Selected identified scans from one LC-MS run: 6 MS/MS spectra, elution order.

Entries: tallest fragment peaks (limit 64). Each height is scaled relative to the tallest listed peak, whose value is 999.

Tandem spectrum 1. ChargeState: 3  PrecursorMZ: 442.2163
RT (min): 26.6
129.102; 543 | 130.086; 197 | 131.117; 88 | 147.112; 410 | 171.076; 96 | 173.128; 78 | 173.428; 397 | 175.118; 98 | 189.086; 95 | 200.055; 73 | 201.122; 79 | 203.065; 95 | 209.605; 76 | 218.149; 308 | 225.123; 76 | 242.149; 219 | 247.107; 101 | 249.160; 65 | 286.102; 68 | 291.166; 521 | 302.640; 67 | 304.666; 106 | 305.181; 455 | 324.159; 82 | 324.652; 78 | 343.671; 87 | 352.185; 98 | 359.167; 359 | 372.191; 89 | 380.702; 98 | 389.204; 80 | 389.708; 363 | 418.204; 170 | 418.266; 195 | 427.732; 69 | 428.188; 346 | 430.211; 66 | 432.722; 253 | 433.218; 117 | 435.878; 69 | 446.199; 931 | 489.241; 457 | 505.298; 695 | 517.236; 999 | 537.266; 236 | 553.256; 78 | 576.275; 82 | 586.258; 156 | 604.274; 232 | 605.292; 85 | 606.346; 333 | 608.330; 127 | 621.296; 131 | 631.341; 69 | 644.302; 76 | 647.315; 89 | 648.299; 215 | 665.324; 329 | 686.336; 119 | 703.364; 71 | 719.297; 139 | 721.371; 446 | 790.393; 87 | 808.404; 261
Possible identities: {"RSDSASDTSISAK": "99%"}
Marked peaks: y(1) +K = 147.112; y(2) +A = 218.149; y(3) +S = 305.181; y(4) +I = 418.266; y(5) +S = 505.298; y(6) +T = 606.346; y(7) +D = 721.371; y(8) +S = 808.404; b(3) +RSD = 359.167; b(4) +S = 446.199; b(5) +A = 517.236; b(6) +S = 604.274; b(6)^2+ = 302.640; b(7) +D = 719.297; y(1)-18 = 129.102; y(1)-17 = 130.086; y(2)-17 = 201.122; y(7)-18 = 703.364; y(7)-18^2+ = 352.185; y(8)-18 = 790.393; b(4)-18 = 428.188; b(6)-18 = 586.258; a(4) = 418.204; a(5) = 489.241; a(6) = 576.275; internal TS-18 = 171.076; internal TS = 189.086; internal SD = 203.065; internal TSIS = 389.204

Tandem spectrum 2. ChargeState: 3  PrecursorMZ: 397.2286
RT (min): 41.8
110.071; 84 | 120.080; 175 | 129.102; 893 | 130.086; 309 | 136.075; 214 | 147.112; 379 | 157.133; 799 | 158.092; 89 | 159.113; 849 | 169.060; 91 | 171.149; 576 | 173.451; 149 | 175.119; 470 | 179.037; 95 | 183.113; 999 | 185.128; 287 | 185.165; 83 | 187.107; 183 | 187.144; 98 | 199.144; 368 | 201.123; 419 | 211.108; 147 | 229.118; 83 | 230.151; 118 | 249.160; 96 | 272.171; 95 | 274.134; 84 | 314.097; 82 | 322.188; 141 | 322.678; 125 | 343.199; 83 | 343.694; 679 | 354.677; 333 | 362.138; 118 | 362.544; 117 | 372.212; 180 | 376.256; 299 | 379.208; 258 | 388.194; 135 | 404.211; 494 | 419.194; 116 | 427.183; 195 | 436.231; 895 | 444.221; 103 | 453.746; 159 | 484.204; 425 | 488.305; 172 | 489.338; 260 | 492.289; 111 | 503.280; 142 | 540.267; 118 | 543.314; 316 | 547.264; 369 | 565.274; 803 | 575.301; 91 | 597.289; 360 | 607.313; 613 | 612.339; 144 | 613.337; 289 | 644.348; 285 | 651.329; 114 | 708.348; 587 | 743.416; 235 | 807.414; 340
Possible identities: {"AIVVVGGGSM(+15.99)KR": "99%"}
Marked peaks: y(1) +R = 175.119; y(6) = 651.329; y(7) +G = 708.348; y(7)^2+ = 354.677; y(8) +V = 807.414; y(8)^2+ = 404.211; y(9)^2+ +V = 453.746; y(10)^2+ +V = 503.280; b(2) +AI = 185.128; y(1)-17 = 158.092; y(7)-64 = 644.348; y(7)-64^2+ = 322.678; y(8)-64 = 743.416; y(8)-64^2+ = 372.212; a(2) = 157.133

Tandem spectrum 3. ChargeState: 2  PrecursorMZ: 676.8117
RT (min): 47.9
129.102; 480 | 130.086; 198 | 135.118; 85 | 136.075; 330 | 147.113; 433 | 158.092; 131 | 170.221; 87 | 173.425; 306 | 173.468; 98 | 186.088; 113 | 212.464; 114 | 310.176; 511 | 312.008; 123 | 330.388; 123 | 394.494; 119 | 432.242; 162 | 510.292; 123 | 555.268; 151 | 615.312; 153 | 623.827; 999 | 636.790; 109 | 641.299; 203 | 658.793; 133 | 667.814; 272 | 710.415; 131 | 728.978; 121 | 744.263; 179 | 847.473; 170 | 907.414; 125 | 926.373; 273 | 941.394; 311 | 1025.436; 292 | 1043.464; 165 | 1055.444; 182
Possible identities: {"AGDTC[+58.0055]HTVTVYK": "90%"}
Marked peaks: y(1) +K = 147.113; y(2) +Y = 310.176; y(4) +TV = 510.292; y(6) +TV = 710.415; y(7) +H = 847.473; y(9)^2+ +TC[+58.0055] = 555.268; y(11)^2+ +GD = 641.299; b(7) = 744.263; b(10) +VTV = 1043.464; y(1)-18 = 129.102; y(1)-17 = 130.086; b(9)-18 = 926.373; b(10)-18 = 1025.436; p-18^2+ = 667.814; immonium Y = 136.075

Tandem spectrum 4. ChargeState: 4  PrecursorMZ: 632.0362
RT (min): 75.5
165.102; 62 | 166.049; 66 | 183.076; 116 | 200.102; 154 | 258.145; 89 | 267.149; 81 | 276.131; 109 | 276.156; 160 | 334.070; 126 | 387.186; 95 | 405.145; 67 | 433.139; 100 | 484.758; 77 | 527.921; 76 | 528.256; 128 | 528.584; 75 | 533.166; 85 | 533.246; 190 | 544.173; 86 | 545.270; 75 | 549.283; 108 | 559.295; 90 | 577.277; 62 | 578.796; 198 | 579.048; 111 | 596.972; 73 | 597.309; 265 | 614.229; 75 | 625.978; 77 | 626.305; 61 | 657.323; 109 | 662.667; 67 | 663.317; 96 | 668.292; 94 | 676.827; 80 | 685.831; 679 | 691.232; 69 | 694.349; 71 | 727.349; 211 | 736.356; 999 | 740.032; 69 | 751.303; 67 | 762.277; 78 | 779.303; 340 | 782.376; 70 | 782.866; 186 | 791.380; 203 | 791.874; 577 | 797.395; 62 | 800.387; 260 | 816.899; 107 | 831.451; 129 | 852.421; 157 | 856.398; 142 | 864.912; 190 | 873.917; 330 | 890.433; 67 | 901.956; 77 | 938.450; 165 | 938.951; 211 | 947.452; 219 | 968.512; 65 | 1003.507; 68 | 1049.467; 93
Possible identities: {"AQGC[+58.0055]DVFFQTGTDEHGQKIEEK": "90%"}
Marked peaks: y(2) +EK = 276.156; y(7) = 831.451; y(8) +H = 968.512; y(8)^2+ = 484.758; y(9)^2+ +E = 549.283; y(11)^2+ +TD = 657.323; y(12)^2+ +G = 685.831; y(13)^2+ +T = 736.356; y(14)^2+ +Q = 800.387; y(15)^2+ +F = 873.917; y(16)^2+ +F = 947.452; b(2) +AQ = 200.102; b(5) +GC[+58.0055]D = 533.166; b(7) +VF = 779.303; y(2)-18 = 258.145; y(3)-18 = 387.186; y(12)-18^2+ = 676.827; y(13)-18^2+ = 727.349; y(14)-18^2+ = 791.380; y(14)-17^2+ = 791.874; y(15)-18^2+ = 864.912; y(16)-18^2+ = 938.450; b(2)-17 = 183.076; b(6)-18 = 614.229; b(7)-17 = 762.277; a(7) = 751.303; internal GC[+58.0055]D = 334.070; internal GC[+58.0055]DV = 433.139; y(16)-18^2+ M+1 = 938.951

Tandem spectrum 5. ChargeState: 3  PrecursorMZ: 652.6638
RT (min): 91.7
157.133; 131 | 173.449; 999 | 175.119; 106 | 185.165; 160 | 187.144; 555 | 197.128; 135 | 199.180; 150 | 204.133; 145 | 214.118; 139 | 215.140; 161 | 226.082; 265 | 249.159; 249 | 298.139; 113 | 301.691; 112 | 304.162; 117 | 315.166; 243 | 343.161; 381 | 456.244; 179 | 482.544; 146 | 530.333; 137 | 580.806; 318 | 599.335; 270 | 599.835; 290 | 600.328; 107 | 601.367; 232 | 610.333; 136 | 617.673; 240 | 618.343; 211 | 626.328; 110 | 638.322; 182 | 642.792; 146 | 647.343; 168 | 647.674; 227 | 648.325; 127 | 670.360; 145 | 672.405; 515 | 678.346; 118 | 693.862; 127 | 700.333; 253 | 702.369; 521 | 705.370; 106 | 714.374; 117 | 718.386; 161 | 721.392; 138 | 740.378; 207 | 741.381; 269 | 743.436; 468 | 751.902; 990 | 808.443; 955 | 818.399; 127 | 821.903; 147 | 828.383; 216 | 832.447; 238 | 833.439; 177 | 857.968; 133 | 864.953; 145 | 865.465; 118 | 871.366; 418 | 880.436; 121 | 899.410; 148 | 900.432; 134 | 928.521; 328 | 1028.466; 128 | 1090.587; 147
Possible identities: {"LDREADQAEGQAAALLER": "99%"}
Marked peaks: y(1) +R = 175.119; y(2) +E = 304.162; y(4) +LL = 530.333; y(5) +A = 601.367; y(6) +A = 672.405; y(7) +A = 743.436; y(9) +GQ = 928.521; b(6) = 700.333; b(7) +Q = 828.383; b(8) +A = 899.410; b(9) +E = 1028.466; b(12)^2+ +GQA = 642.792; y(9)-17^2+ = 456.244; b(16)-17^2+ = 818.399; internal AAA = 214.118

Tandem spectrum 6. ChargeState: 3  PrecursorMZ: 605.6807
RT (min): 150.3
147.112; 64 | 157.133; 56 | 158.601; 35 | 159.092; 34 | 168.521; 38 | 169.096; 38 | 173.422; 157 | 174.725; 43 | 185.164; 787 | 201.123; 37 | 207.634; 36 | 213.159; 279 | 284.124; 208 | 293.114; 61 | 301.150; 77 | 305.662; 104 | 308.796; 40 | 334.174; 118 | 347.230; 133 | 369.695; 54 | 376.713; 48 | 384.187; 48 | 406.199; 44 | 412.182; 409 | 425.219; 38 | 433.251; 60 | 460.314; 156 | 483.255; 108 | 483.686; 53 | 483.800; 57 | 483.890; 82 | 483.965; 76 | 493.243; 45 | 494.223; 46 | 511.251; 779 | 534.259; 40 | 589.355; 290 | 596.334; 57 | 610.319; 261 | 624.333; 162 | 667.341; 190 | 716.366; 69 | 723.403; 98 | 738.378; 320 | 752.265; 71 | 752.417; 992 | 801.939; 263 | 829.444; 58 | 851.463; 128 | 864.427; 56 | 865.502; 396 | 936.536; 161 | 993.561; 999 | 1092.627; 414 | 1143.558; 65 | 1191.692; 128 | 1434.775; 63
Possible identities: {"LVPADQVVGALYELTVK": "99%"}
Marked peaks: y(1) +K = 147.112; y(3) +TV = 347.230; y(4) +L = 460.314; y(5) +E = 589.355; y(6) +Y = 752.417; y(6)^2+ = 376.713; y(7) +L = 865.502; y(7)^2+ = 433.251; y(8) +A = 936.536; y(9) +G = 993.561; y(10) +V = 1092.627; y(11) +V = 1191.692; y(13) +DQ = 1434.775; y(15)^2+ +PA = 801.939; y(16)^2+ +V = 851.463; b(2) +LV = 213.159; b(6) = 624.333; b(7) +V = 723.403; a(2) = 185.164; internal PA = 169.096; internal TV = 201.123; internal PAD = 284.124; internal YE = 293.114; internal LYE = 406.199; internal PADQ = 412.182; internal PADQV = 511.251; internal PADQVV = 610.319

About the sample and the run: Conditions of this sample: material: cell lysate; treatment: vehicle (DMSO); time: 4 h. Enzyme: trypsin. For these measurements the instrument was Orbitrap Fusion.